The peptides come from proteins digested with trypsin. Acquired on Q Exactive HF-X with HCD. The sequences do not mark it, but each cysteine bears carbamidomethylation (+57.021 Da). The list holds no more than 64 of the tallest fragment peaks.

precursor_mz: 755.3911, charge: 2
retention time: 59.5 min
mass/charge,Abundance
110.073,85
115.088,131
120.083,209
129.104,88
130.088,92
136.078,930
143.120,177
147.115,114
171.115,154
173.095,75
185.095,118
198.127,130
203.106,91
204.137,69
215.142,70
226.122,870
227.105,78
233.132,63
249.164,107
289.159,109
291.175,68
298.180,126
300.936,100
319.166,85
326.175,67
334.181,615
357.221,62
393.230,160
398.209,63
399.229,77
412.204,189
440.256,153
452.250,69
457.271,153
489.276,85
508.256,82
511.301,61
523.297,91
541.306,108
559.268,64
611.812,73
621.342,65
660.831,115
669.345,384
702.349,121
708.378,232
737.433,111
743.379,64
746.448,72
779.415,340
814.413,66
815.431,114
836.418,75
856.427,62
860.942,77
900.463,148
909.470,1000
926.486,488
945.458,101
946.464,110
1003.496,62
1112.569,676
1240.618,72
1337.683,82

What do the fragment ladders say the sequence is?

From precursor m/z 755.3911 and charge 2+, the neutral mass comes to 1508.768 Da.

y series, reading in from the C-terminus, initial value water plus a proton (19.018):
y(n) 393.230: +374.212 = a gap (residues unknown)
y(n) 508.256: +115.026 = D
y(n) 621.342: +113.086 = L/I
y(n) 708.378: +87.036 = S
y(n) 779.415: +71.037 = A
y(n) 926.486: +147.071 = F
y(n) 1112.569: +186.083 = W
y(n) 1240.618: +128.049 = Q
y(n) 1337.683: +97.065 = P
Delta (MH+ - last y): 172.09 = a gap consistent with A + T

The b series is read from the N-terminus and starts from a proton (1.007):
b2 173.095: +172.088 = a gap consistent with A + T
b4 398.209: +225.114 = a gap consistent with P + Q

Reading, N- to C-terminus: [172.088 Da]PQWFASLD[374.212 Da] (unresolved stretches are given as masses). Any L could be I.

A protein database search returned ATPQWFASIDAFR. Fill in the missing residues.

Gap 172.088 -> AT (172.085)
Gap 374.212 -> AFR (374.207)
Calculated mass 1508.741 Da; observed 1508.768 Da.

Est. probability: 0.99
Peak labels: imm. F = 120.08, b2 = 173.10, y3 = 393.23, b4 = 398.21, internal PQW = 412.20, y4 = 508.26, y10-H2O^2+ = 611.81, y5 = 621.34, y11-NH3^2+ = 660.83, y11^2+ = 669.35, y6 = 708.38, y7 = 779.42, y8 = 926.49, y9 = 1112.57, y10 = 1240.62, y11 = 1337.68